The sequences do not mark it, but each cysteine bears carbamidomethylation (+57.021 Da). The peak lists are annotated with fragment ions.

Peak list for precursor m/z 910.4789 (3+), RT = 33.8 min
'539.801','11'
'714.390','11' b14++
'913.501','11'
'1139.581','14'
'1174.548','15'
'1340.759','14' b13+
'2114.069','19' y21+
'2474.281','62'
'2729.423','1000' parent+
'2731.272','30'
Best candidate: AGKPVYSEKPLAVSPDDADKMVAAAAK
Assignment confidence: weak, 60%
Lower-ranked matches: none found

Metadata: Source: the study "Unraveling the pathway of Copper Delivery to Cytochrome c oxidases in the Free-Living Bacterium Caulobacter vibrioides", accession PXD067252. The specimen is from Caulobacter vibrioides NA1000. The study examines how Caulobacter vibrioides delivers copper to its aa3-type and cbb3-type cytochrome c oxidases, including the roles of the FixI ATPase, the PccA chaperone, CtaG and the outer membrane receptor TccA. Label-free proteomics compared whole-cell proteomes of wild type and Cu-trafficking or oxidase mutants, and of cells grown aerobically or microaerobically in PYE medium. Sample details: strain: NA1000; material: whole cells. Digest: trypsin. The spectra were recorded on timsTOF Pro.